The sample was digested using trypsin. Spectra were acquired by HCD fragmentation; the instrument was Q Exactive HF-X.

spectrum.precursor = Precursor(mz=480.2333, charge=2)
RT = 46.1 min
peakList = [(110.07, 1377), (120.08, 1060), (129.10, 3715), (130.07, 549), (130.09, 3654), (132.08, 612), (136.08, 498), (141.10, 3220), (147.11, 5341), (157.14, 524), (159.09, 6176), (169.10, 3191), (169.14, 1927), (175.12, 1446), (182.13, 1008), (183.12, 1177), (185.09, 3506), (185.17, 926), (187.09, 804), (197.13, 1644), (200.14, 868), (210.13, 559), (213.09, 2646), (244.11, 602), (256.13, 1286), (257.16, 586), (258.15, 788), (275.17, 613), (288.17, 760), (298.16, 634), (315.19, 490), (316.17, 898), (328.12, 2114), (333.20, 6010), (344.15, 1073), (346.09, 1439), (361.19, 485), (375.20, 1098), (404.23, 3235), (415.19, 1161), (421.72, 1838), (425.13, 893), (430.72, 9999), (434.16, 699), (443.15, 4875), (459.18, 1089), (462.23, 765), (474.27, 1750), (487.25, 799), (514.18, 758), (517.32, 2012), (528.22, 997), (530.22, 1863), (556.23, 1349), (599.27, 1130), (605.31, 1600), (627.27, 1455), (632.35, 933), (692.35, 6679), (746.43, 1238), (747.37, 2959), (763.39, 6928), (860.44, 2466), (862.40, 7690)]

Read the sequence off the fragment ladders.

The neutral mass of the precursor (m/z 480.2333, 2+) is 958.452 Da.

y series, reading in from the C-terminus, initial value water plus a proton (19.018):
y1 147.11: +128.09 = K
y2 333.20: +186.09 = W
y3 404.23: +71.03 = A
y4 517.32: +113.09 = L/I
y5 632.35: +115.03 = D
y6 747.37: +115.02 = D
y7 862.40: +115.03 = D
What remains between the final y ion and the whole peptide (MH+)? 97.06 = P

b ions in order from the N-terminus, measured from a proton (1.007):
b2 213.09: +212.08 = perhaps D + P (order unknown)
b3 328.12: +115.03 = D
b4 443.15: +115.03 = D
b5 556.23: +113.08 = L/I
b6 627.27: +71.04 = A
Between the last b ion and the whole peptide (MH+ - H2O): 314.18 = perhaps K + W (order unknown)

The match is the peptide PDDDIAWK. Its calculated mass is 958.440 Da. Note that the steps do not separate L from I.

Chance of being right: 0.99
Fragment assignments: 129.10 y1-18; 130.09 y1-17; 147.11 y1; 159.09 immonium W; 185.09 a2; 213.09 b2; 315.19 y2-18; 316.17 y2-17; 328.12 b3; 333.20 y2; 344.15 int. DDI; 346.09 int. DDD; 404.23 y3; 415.19 int. DDIA; 425.13 b4-18; 443.15 b4; 459.18 int. DDDI; 517.32 y4; 556.23 b5; 599.27 a6; 627.27 b6; 632.35 y5; 747.37 y6; 862.40 y7